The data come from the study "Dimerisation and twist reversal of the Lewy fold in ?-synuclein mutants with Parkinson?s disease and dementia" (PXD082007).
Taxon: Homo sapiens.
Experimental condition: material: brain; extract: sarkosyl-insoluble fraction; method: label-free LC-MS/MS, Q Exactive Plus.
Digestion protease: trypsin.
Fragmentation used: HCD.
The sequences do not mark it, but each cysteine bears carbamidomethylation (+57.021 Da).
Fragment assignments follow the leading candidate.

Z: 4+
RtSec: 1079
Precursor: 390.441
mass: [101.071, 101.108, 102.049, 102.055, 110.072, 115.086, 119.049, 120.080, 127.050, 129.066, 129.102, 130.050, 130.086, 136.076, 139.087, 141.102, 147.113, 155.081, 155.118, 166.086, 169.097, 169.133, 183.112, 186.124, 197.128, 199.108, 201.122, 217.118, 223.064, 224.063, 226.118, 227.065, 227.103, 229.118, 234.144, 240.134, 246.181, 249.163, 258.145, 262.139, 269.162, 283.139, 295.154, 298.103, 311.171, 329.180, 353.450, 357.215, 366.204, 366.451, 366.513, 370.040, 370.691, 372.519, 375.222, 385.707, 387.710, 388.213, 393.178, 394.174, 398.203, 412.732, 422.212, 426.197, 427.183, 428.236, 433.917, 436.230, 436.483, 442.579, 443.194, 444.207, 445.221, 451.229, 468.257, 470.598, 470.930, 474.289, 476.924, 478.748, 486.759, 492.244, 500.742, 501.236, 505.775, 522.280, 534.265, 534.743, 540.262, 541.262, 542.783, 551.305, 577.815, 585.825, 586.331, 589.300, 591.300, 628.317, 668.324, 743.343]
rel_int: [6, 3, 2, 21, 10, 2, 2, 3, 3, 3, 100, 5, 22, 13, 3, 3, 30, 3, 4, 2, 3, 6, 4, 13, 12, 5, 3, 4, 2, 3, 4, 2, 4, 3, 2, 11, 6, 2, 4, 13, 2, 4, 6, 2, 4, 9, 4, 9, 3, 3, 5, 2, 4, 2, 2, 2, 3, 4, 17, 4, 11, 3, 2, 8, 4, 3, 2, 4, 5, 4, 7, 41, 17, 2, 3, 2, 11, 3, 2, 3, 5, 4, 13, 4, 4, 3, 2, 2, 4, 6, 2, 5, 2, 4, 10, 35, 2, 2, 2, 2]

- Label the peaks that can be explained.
  147.113 y1 +K | 262.139 y2 +D | 393.178 y3 +M | 492.244 y4 +V | 589.300 y5 +P | 295.154 y5(2+) | 387.710 y7(2+) +GK | 445.221 y8(2+) +D | 372.519 y10(3+) +PE | 258.145 b2 +KE | 329.180 b3 +A | 444.207 b4 +D | 541.262 b5 +P | 129.102 y1-18 | 130.086 y1-17 | 500.742 y9-18(2+) | 501.236 y9-17(2+) | 240.134 b2-18 | 311.171 b3-18 | 426.197 b4-18 | 427.183 b4-17 | 101.108 a1 | 398.203 DGKP internal | 443.194 PVMD internal | 102.055 imm. E

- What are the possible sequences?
  KEADPEDGKPVMDK, probability 99%

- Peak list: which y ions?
  y1, y2, y3, y4, y5, y7, y8 and y10.

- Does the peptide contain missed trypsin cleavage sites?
  1 missed, following K1.